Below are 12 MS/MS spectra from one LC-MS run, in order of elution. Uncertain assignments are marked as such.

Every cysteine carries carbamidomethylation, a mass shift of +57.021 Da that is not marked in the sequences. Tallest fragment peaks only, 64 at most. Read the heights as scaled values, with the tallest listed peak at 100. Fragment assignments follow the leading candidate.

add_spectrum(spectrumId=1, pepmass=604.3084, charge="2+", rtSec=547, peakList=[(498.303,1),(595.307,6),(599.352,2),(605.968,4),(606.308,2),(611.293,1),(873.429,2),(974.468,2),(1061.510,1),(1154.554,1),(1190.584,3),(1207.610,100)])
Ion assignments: b4 (498.303); parent-H2O 2+ (595.307); b5 (599.352); b7 (873.429); b8 (974.468); b9 (1061.510); parent (1207.610)
Putative peptide: RVLETCNTSK, highly likely
Formula: C48H86N16O18S
Error: -0.4 ppm
Bond coverage: 5 of 9
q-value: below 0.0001

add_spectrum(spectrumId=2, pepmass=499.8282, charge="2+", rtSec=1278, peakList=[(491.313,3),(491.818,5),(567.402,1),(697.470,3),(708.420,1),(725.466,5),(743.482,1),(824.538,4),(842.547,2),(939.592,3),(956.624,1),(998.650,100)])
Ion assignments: parent-NH3 2+ (491.313); b5 (567.402); a7 (697.470); b7 (725.466); y7 (743.482); b8 (824.538); y8 (842.547); parent (998.650)
Putative peptide: RVVIVSAVR, highly likely
Formula: C44H83N15O11
Error: +2.2 ppm
Bond coverage: 5 of 8
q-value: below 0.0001

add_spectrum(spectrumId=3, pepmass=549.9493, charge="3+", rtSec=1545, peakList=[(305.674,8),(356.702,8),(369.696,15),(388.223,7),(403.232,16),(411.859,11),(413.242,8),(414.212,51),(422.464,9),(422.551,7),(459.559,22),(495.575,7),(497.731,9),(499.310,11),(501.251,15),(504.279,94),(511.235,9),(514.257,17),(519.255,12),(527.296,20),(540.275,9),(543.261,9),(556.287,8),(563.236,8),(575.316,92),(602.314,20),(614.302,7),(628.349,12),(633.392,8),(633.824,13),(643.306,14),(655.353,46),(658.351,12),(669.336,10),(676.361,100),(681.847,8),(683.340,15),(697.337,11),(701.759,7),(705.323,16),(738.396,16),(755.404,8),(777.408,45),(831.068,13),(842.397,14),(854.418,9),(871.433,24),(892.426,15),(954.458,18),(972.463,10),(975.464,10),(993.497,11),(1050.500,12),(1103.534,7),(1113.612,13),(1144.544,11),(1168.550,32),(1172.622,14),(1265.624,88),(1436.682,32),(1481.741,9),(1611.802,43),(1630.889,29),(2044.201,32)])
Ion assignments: b6-H2O 2+ (369.696); y3 (403.232); b3 (414.212); y4 (504.279); b4 (527.296); y5 (575.316); b11-H2O 2+ (614.302); b5 (655.353); y6-H2O (658.351); y6 (676.361); b6-H2O (738.396); y7 (777.408); b7-NH3 (854.418); b7 (871.433); y8 (892.426); b8-H2O (954.458); b8 (972.463); y9-H2O (975.464); y9 (993.497); y10-H2O (1103.534); b10 (1144.544)
Putative peptide: LHYIQTDTTATLDR, almost certain
Formula: C71H114N20O25
Error: -0.2 ppm
Bond coverage: 9 of 13
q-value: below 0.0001

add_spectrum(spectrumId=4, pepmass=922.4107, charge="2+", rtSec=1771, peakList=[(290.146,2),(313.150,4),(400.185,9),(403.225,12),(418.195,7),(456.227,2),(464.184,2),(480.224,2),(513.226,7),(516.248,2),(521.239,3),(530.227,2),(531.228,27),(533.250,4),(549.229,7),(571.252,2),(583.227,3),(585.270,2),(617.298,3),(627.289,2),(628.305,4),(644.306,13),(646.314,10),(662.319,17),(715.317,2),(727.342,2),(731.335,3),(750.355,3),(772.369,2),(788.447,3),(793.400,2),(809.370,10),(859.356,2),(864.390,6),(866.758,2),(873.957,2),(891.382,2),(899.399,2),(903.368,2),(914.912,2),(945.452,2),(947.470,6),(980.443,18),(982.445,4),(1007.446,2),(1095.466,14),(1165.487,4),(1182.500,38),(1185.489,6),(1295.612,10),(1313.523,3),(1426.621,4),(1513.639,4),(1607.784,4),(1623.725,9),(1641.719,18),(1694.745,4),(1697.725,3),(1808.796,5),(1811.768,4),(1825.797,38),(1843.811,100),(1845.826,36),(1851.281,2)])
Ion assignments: y2 (290.146); b3-H2O (313.150); b4-H2O (400.185); y3 (403.225); b4 (418.195); a5 (521.239); b5-H2O (531.228); b5 (549.229); y6-H2O (628.305); b6-H2O (644.306); y6 (646.314); b6 (662.319); b7-H2O (731.335); y7 (809.370); b8 (864.390); y9 (980.443); y10 (1095.466); y11-NH3 (1165.487); y11 (1182.500); y12 (1295.612); b12 (1313.523); y13 (1426.621); y14 (1513.639); y15-H2O (1623.725); y15 (1641.719); parent (1843.811)
Putative peptide: TTQSMLSDGNYDGAIDR, almost certain
Formula: C74H118N22O31S
Error: +0.8 ppm
Bond coverage: 12 of 16
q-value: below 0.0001

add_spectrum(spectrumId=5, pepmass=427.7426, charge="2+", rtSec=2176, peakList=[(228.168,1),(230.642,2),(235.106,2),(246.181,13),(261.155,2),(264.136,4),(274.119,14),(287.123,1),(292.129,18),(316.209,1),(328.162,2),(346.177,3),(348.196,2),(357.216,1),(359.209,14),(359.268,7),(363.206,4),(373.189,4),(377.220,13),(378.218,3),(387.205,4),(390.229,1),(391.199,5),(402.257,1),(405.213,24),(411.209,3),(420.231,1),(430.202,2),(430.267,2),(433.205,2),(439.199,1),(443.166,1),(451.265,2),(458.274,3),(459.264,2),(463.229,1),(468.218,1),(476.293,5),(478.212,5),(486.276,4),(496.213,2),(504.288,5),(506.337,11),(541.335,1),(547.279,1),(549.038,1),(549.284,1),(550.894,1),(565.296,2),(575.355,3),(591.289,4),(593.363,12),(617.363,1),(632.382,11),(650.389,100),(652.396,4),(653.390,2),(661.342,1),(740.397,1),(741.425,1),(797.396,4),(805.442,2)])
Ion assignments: SF internal (235.106); y2 (246.181); FGS-H2O internal (274.119); FGS internal (292.129); y3 (359.268); y7-H2O 2+ (390.229); GSFI internal (405.213); FGSF internal (439.199); b5-H2O (478.212); b5 (496.213); y4 (506.337); y5-H2O (575.355); b6-H2O (591.289); y5 (593.363); y6-H2O (632.382); y6 (650.389)
Putative peptide: GFGSFIVK, almost certain
Formula: C42H63N9O10
Error: +1.0 ppm
Bond coverage: 5 of 7
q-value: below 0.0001

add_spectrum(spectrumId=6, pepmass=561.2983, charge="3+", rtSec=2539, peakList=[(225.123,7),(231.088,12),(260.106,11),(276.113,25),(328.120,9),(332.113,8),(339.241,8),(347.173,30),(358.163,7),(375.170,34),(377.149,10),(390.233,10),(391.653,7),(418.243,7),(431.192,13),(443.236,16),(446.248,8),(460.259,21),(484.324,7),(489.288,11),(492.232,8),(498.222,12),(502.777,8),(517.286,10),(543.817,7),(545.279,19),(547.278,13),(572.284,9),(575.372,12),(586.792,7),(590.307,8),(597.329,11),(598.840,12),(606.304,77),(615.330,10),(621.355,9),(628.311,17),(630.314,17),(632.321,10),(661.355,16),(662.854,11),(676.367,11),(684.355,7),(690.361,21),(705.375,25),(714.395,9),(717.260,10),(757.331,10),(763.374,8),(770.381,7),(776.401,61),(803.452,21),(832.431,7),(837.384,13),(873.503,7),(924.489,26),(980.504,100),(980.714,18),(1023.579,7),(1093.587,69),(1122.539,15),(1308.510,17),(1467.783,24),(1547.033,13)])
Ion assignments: SGMV internal (375.170); y3 (390.233); y5 (606.304); y6 (705.375); y7 (776.401); y9 (980.504); y10 (1093.587)
Putative peptide: TISGMVLGFAVTDDKK, highly likely
Formula: C74H124N18O24S
Error: -1.5 ppm
Bond coverage: 6 of 15
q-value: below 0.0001

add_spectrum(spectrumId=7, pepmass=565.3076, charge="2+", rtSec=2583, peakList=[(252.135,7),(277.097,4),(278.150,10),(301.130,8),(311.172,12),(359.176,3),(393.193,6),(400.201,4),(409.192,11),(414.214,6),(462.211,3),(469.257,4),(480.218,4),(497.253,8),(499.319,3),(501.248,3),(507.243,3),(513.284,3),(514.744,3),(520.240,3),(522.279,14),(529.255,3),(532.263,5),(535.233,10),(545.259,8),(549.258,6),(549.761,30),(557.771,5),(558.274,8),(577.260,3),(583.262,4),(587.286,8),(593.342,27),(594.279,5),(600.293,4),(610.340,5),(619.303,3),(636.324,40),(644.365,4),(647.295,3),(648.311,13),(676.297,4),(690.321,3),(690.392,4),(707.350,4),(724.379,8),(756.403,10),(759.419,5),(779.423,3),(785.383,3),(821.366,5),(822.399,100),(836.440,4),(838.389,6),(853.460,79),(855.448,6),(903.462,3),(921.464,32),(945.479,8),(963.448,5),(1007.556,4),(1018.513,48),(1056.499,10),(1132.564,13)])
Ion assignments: y5 (593.342); y6 (756.403); y7-NH3 (836.440); y7 (853.460)
Putative peptide: YIPYSALFR, highly likely
Formula: C56H80N12O13
Error: +3.4 ppm
Bond coverage: 3 of 8
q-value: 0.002

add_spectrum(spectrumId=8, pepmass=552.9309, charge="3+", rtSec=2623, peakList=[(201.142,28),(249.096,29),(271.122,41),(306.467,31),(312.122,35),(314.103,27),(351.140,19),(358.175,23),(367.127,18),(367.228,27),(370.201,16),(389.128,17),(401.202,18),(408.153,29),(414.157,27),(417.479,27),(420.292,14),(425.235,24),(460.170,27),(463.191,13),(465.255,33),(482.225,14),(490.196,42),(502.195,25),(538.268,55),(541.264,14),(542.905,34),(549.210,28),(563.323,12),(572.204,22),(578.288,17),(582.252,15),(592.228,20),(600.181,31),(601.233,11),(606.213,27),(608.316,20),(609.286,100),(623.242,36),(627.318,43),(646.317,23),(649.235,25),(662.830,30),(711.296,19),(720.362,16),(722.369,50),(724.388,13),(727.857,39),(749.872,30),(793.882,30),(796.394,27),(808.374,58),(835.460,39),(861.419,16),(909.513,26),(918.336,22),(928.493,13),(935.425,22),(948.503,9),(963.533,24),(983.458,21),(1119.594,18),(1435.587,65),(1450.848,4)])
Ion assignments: y5 (609.286); b6 (623.242); y6 (722.369); y7 (835.460); b9 (935.425); y8 (963.533)
Putative peptide: AYDSEGAQLIADFEK, highly likely
Formula: C73H109N17O27
Error: +1.8 ppm
Bond coverage: 5 of 14
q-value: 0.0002

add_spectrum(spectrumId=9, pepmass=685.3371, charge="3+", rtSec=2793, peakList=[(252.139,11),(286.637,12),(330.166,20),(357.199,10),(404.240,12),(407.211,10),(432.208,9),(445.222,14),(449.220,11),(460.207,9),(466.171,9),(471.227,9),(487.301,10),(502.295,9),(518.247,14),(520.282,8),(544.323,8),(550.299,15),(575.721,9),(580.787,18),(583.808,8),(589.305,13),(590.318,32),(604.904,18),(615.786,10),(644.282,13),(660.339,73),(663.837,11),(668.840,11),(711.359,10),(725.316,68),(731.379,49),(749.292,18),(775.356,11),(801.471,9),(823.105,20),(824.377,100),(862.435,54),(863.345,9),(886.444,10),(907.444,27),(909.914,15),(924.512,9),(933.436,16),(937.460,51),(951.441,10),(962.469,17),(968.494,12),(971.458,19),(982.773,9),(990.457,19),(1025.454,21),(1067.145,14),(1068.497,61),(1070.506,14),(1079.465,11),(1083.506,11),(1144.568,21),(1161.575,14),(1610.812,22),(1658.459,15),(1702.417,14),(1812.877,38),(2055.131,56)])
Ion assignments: b3 (330.166); y4 (589.305); y5 (660.339); y6 (731.379); y7 (862.435); b9-H2O (990.457)
Putative peptide: LESDASNKYLAMAAWLDR, highly likely
Formula: C90H140N24O29S
Error: -2.1 ppm
Bond coverage: 5 of 17
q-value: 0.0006

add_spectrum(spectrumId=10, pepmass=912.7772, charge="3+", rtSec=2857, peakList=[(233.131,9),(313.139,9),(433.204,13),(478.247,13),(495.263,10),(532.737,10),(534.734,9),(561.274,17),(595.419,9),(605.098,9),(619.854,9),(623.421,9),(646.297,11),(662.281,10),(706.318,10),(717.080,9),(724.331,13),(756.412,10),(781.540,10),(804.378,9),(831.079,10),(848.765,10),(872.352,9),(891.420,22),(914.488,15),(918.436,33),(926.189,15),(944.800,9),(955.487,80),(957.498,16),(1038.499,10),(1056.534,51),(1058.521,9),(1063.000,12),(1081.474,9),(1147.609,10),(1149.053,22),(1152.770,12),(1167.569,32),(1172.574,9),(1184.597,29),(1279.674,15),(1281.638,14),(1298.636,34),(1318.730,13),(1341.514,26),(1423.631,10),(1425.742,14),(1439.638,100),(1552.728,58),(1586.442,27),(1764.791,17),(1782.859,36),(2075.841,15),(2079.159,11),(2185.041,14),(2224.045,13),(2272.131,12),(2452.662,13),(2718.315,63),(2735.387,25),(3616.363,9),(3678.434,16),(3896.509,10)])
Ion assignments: b4 (433.204); y8 2+ (478.247); y4 (495.263); b6 (561.274); b7-H2O (706.318); b7 (724.331); y8 (955.487); y9 (1056.534); y10-NH3 (1167.569); y22-NH3 2+ (1172.574); y10 (1184.597); y11-H2O (1279.674); b14 (1439.638); b15 (1552.728); b17-NH3 (1764.791); b21-H2O (2224.045)
Putative peptide: LDFGGAYNSTAENVLQTPYTVANYK, highly likely
Formula: C123H182N30O41
Error: +0.7 ppm
Bond coverage: 8 of 24
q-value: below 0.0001

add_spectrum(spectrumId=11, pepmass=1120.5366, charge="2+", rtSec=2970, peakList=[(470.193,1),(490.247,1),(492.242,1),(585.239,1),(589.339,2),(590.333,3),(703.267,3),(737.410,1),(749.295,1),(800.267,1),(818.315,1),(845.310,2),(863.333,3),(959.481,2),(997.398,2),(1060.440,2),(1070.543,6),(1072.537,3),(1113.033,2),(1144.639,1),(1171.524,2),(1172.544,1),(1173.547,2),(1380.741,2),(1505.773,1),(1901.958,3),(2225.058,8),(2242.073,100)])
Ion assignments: b5 (585.239); y5 (589.339); b7-NH3 (845.310); b10 (1171.524)
Putative peptide: YYGNSYNPVIGEFFVQNTK, about even

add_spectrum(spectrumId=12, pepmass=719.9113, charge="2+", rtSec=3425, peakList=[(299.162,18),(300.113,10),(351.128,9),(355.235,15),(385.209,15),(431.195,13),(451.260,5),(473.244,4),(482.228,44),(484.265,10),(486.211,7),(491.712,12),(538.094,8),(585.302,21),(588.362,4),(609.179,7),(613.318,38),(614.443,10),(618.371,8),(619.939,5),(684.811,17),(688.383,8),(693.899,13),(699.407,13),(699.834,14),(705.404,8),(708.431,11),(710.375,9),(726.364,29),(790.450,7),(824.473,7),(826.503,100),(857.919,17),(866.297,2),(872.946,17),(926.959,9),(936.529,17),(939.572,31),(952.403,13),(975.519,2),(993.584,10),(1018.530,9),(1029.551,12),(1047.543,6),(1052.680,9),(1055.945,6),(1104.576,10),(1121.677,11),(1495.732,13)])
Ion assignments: PSSI internal (385.209); b5-H2O (482.228); b6 (613.318); b7 (710.375); y7 (826.503); b9 (936.529); y8 (939.572); y9 (1052.680); y10-H2O (1121.677)
Putative peptide: DPSSILPILENLK, highly likely
Formula: C65H111N15O21
Error: +0.1 ppm
Bond coverage: 5 of 12
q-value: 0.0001

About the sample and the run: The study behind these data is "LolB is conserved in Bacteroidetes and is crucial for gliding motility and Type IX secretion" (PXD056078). The sample under study is from Flavobacterium johnsoniae. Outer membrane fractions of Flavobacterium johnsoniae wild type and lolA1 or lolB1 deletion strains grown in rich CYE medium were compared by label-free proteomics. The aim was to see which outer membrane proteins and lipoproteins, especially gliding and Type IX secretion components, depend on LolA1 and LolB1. Digestion protease: trypsin. MS instrument: timsTOF Pro.